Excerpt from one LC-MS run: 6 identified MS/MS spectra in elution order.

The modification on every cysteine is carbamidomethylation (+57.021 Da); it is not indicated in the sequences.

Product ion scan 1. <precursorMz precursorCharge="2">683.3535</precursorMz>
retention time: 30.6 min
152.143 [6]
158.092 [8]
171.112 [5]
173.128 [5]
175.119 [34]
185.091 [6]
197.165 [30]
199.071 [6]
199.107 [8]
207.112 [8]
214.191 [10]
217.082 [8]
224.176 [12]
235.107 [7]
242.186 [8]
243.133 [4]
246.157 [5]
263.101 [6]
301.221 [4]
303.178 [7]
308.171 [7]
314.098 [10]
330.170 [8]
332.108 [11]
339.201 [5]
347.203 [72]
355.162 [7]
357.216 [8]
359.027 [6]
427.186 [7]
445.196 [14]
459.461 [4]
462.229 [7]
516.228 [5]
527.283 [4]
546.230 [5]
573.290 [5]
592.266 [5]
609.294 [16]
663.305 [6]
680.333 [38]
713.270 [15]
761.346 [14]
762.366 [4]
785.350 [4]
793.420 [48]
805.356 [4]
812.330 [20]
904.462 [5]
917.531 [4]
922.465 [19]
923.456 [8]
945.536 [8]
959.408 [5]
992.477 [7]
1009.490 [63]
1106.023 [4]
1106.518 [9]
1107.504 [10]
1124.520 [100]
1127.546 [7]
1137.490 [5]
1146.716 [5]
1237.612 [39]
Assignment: KIDSELAFDTAR [confident]
Calculated mass: 1364.6936 Da | Precursor mass error: -0.8 ppm | Matched intensity: 72% | Backbone bonds with an ion: 11 of 11
Ion assignments: [(158.092, "y1-17"), (175.119, "y1"), (199.071, "int(SE-18)"), (214.191, "a2"), (217.082, "int(SE)"), (224.176, "b2-18"), (235.107, "int(FD-28)"), (242.186, "b2"), (243.133, "int(EL)"), (246.157, "y2"), (263.101, "int(FD)"), (314.098, "int(DSE-18)"), (332.108, "int(DSE)"), (339.201, "b3-18"), (347.203, "y3"), (357.216, "b3"), (445.196, "y4-17"), (462.229, "y4"), (573.290, "b5"), (592.266, "y5-17"), (609.294, "y5"), (663.305, "y6-17"), (680.333, "y6"), (793.420, "y7"), (904.462, "b8"), (922.465, "y8"), (992.477, "y9-17"), (1009.490, "y9"), (1106.518, "y10-18"), (1107.504, "y10-17"), (1124.520, "y10"), (1237.612, "y11")]

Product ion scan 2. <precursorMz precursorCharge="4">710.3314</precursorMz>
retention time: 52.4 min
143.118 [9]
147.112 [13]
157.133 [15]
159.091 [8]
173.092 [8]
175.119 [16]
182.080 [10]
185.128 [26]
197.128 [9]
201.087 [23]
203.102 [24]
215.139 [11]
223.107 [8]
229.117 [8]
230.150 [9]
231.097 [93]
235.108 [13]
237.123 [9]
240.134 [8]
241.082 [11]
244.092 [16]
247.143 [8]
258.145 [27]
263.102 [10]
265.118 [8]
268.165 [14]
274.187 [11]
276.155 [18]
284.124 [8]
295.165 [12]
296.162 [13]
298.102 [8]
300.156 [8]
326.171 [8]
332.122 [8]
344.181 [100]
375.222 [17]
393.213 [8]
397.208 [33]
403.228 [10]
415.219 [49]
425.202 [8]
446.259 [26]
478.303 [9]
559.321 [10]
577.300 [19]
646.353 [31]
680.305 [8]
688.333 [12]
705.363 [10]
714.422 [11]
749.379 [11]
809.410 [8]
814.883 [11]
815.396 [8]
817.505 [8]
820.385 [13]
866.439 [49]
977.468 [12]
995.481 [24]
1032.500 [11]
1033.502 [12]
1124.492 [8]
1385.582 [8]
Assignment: KTYINEEANFRFDFNEDQMAVEK [confident]
Calculated mass: 2837.2967 Da | Precursor mass error: -0.1 ppm | Matched intensity: 29% | Backbone bonds with an ion: 11 of 22
Ion assignments: [(147.112, "y1"), (230.150, "b2"), (258.145, "y2-18"), (276.155, "y2"), (300.156, "int(AVE)"), (344.181, "y6-18^2+"), (375.222, "y3"), (393.213, "b3"), (446.259, "y4"), (577.300, "y5"), (688.333, "y6-17"), (705.363, "y6"), (749.379, "b6"), (814.883, "b13^2+"), (820.385, "y7")]

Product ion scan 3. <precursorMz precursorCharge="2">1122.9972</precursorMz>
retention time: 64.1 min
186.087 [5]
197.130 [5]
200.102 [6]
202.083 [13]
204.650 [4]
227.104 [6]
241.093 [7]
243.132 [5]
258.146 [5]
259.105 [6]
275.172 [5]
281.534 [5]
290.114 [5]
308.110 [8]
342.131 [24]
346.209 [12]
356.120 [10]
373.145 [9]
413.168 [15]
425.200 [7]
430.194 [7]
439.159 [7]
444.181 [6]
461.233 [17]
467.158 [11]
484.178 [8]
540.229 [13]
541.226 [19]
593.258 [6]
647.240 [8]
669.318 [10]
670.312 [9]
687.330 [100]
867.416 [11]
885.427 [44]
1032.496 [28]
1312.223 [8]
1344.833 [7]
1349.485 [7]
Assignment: NSGNAGYCFIEFPTPEDAQK [confident]
Calculated mass: 2243.9793 Da | Precursor mass error: +0.2 ppm | Matched intensity: 84% | Backbone bonds with an ion: 10 of 19
Ion assignments: [(186.087, "int(NA)"), (200.102, "int(AQ)"), (202.083, "b2"), (227.104, "int(PE)"), (241.093, "b3-18"), (243.132, "int(IE)"), (258.146, "y2-17"), (259.105, "b3"), (275.172, "y2"), (342.131, "int(PED)"), (346.209, "y3"), (356.120, "b4-17"), (373.145, "b4"), (413.168, "int(PEDA)"), (425.200, "int(PTPE)"), (444.181, "b5"), (461.233, "y4"), (484.178, "b6-17"), (540.229, "int(PTPED)"), (541.226, "int(PEDAQ)"), (647.240, "b7-17"), (669.318, "y6-18"), (670.312, "y6-17"), (687.330, "y6"), (867.416, "y8-18"), (885.427, "y8"), (1032.496, "y9")]

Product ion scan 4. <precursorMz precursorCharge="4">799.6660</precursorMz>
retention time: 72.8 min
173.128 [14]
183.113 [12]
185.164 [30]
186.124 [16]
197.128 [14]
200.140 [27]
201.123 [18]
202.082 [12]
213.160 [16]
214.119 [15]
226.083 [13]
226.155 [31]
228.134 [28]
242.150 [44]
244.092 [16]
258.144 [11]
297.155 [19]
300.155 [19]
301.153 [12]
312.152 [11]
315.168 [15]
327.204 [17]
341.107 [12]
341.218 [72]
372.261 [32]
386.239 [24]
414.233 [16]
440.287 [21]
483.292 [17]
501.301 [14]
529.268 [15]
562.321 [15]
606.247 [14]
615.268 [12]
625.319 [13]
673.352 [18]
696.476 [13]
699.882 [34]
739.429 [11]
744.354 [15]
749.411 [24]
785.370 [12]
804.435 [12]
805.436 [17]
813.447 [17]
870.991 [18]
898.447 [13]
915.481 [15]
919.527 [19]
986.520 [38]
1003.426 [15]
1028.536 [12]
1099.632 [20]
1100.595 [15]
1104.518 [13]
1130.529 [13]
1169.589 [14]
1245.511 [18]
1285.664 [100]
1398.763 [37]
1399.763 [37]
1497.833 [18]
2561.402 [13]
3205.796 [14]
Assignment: ISNVDSQGSDQNIVIQVIGEIANKGDEPKK [confident]
Calculated mass: 3194.6419 Da | Precursor mass error: -2.2 ppm | Matched intensity: 78% | Backbone bonds with an ion: 18 of 29
Ion assignments: [(173.128, "a2"), (183.113, "b2-18"), (185.164, "int(IV-28)"), (186.124, "int(KG)"), (200.140, "int(NI-28)"), (201.123, "b2"), (202.082, "int(SN)"), (213.160, "int(IV)"), (214.119, "int(NV)"), (226.155, "int(PK)"), (228.134, "int(NI)"), (242.150, "y4-18^2+"), (244.092, "int(DQ)"), (297.155, "b3-18"), (300.155, "y5-17^2+"), (301.153, "int(SNV)"), (315.168, "b3"), (327.204, "int(NIV)"), (341.218, "int(VIQ)"), (372.261, "y3"), (386.239, "a4"), (414.233, "b4"), (440.287, "int(NIVI)"), (483.292, "y4-18"), (501.301, "y4"), (529.268, "b5"), (673.352, "y6"), (699.882, "y13^2+"), (744.354, "b7"), (749.411, "y14^2+"), (804.435, "y15-18^2+"), (813.447, "y15^2+"), (898.447, "y8-17"), (915.481, "y8"), (919.527, "y17^2+"), (986.520, "y9"), (1003.426, "b10"), (1099.632, "y10"), (1245.511, "b12"), (1285.664, "y12"), (1398.763, "y13"), (1399.763, "y13 isotope"), (1497.833, "y14")]

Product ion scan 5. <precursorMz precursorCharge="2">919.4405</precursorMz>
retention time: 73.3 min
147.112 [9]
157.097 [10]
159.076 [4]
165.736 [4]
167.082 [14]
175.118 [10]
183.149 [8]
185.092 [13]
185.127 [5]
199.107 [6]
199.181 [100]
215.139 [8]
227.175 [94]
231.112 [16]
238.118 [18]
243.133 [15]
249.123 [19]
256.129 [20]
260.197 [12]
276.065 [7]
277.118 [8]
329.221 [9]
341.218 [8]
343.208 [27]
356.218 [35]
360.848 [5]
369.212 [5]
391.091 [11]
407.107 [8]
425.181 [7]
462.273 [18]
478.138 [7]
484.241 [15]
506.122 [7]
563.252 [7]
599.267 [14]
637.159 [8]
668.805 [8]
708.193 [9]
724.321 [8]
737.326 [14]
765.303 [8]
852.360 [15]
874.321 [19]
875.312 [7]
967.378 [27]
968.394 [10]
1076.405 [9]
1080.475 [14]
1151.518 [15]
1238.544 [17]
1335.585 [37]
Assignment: LLEFPSALDDCDMAIK [confident]
Calculated mass: 1836.8638 Da | Precursor mass error: +1.5 ppm | Matched intensity: 75% | Backbone bonds with an ion: 12 of 15
Ion assignments: [(147.112, "y1"), (157.097, "int(PS-28)"), (159.076, "int(SA)"), (167.082, "int(PS-18)"), (185.092, "int(PS)"), (185.127, "int(AL)"), (199.181, "a2"), (215.139, "int(LE-28)"), (227.175, "b2"), (238.118, "int(PSA-18)"), (243.133, "int(LE)"), (249.123, "int(EF-28)"), (256.129, "int(PSA)"), (260.197, "y2"), (276.065, "int(DC)"), (277.118, "int(EF)"), (356.218, "b3"), (369.212, "int(PSAL)"), (391.091, "int(DDC)"), (407.107, "int(CDM)"), (462.273, "y4"), (478.138, "int(CDMA)"), (484.241, "int(PSALD)"), (599.267, "int(PSALDD)"), (737.326, "y6"), (852.360, "y7"), (967.378, "y8"), (1080.475, "y9"), (1151.518, "y10"), (1238.544, "y11"), (1335.585, "y12")]

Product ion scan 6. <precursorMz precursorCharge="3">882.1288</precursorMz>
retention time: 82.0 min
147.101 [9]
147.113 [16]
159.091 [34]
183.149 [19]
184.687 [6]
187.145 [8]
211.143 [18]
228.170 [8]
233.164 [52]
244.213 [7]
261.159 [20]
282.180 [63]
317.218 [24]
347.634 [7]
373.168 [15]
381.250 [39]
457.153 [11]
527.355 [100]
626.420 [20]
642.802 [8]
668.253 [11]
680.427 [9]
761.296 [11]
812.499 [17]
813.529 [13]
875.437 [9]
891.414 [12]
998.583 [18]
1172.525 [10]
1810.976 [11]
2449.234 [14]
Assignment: FLSTGDVKPEDDQTIWWVPLAVK [probable]
Calculated mass: 2643.3585 Da | Precursor mass error: +2.3 ppm | Matched intensity: 76% | Backbone bonds with an ion: 7 of 22
Ion assignments: [(147.113, "y1"), (159.091, "Imm-W"), (183.149, "int(PL-28)"), (211.143, "int(PL)"), (228.170, "y2-18"), (233.164, "a2"), (261.159, "b2"), (282.180, "int(PLA)"), (317.218, "y3"), (373.168, "int(WW)"), (381.250, "int(VPLA)"), (457.153, "int(PEDD)"), (527.355, "y5"), (626.420, "y6"), (812.499, "y7"), (998.583, "y8")]

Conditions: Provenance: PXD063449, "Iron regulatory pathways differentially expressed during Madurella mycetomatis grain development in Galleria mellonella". Sampled organism(s): Madurella mycetomatis. Experimental condition: strain: MM55; material: mycelia; treatment: iron limitation; time: 7 days; medium: iron-deplete yeast nitrogen base with glucose and glutamine, pH 6.5; extract: SDS lysate, FASP tryptic digest. Enzyme used for proteolysis: trypsin. The instrument was Q Exactive, and the fragmentation method was HCD.